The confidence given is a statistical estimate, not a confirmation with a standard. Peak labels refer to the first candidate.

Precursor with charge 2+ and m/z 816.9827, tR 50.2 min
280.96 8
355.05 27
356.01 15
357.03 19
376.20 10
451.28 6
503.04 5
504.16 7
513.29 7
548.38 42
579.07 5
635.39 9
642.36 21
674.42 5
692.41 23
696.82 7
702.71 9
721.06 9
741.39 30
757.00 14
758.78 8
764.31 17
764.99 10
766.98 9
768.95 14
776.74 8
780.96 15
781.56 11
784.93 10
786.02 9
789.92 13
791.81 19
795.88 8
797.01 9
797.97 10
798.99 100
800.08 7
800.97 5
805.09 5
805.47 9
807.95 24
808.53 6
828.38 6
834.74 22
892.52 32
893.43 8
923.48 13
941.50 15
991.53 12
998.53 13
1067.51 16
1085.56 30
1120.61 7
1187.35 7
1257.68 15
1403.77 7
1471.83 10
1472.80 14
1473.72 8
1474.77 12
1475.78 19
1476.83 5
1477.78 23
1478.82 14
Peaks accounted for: 376.20 b1, 451.28 y1, 513.29 b2, 548.38 y2, 635.39 y3, 642.36 b3, 674.42 y4-H2O, 692.41 y4, 741.39 b4, 805.47 y5, 807.95 precursor-H2O++, 828.38 b5, 892.52 y6, 893.43 y6 isotope, 923.48 b6-H2O, 941.50 b6, 991.53 y7, 998.53 b7, 1067.51 b8-H2O, 1085.56 b8, 1120.61 y8, 1257.68 y9
Candidates, best first:
- (tmtpro)-AHEVSLGSPK(tmtpro) 99%
Calculated monoisotopic mass: 1631.9492 Da; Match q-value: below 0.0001; From protein: Secreted subtilisin-like protease (KY5_1732, A0A291Q4P7); Species: Streptomyces formicae; Observed mass: 1631.951 Da; Stretches of unproven order: none

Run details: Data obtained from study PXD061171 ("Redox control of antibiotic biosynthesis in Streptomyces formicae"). Species sampled: Streptomyces formicae. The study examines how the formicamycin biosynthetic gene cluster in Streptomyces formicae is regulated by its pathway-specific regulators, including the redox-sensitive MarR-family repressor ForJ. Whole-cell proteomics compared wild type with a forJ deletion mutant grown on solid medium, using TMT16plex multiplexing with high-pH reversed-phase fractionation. Sample details: material: whole-cell biomass; medium: SFM agar; time: 5 days growth. Digestion protease: trypsin. The instrument was Orbitrap Eclipse, and the fragmentation method was CID. MS2 resolution: low (0.5 m/z tolerance).